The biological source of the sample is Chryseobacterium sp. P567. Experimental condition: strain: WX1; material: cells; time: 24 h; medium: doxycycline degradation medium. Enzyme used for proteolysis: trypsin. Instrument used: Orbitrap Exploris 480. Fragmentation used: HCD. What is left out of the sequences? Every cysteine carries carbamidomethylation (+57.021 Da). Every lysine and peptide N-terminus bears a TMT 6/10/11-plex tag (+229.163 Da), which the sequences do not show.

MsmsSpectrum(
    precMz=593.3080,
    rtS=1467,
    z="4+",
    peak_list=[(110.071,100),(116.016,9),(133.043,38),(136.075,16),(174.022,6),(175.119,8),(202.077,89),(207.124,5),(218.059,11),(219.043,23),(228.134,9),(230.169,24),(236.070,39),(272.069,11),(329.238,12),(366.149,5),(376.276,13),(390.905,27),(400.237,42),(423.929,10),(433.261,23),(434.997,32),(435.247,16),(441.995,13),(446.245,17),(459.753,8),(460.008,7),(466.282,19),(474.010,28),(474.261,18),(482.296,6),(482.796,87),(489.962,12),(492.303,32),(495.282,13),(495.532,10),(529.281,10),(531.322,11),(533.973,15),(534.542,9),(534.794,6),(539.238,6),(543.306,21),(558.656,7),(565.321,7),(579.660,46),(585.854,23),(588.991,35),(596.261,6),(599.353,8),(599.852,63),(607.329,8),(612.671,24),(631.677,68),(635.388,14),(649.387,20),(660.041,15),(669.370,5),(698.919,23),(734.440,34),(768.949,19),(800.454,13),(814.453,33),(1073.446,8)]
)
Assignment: FTEKPHVVACHAGLECG [confident]
Calculated monoisotopic mass: 2369.2026 Da
Precursor error: +0.1 ppm
Order taken from the database: F1-E3, C16-G17
Marked peaks: immonium H = 110.07; immonium C(cam) = 133.04; y2-H2O = 218.06; intact tag = 230.17; y2 = 236.07; b6³⁺ = 400.24; b7³⁺ = 433.26; b8³⁺ = 466.28; b4²⁺ = 482.80; b9³⁺ = 489.96; b5²⁺ = 531.32; b10³⁺ = 543.31; b11³⁺ = 588.99; b6²⁺ = 599.85; b3 = 607.33; b12³⁺ = 612.67; b13³⁺ = 631.68; b7²⁺ = 649.39; b14³⁺ = 669.37; b8²⁺ = 698.92; b9²⁺ = 734.44; b10²⁺ = 814.45; y10 = 1073.45